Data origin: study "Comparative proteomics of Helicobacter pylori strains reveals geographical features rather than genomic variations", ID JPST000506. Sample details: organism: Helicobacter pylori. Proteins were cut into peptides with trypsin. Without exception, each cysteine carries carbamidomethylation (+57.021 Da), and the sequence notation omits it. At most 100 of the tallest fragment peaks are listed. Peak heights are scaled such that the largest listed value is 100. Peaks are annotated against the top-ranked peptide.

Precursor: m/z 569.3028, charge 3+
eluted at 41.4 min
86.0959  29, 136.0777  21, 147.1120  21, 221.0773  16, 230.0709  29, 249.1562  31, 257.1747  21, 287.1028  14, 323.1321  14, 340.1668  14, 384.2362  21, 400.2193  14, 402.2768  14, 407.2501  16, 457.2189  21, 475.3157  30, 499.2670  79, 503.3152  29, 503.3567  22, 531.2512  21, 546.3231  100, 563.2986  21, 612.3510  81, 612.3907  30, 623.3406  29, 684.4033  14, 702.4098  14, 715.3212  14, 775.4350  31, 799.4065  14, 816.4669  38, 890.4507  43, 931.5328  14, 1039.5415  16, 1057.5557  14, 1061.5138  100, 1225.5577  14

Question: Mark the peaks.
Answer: 86.10: immonium L/I | 136.08: immonium Y | 147.11: y1 | 384.24: b3 | 400.22: y8-NH3^2+ | 499.27: b4 | 531.25: b9^2+ | 546.32: y5 | 563.30: parent-H2O^3+ | 612.35: b5 | 684.40: y7-H2O | 702.41: y7 | 816.47: y8 | 890.45: b7 | 1061.51: b9

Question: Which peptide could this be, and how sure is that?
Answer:
  RVQDLYDNGVASLQK [0.99]

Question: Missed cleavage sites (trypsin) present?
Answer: It contains 1, located after R1.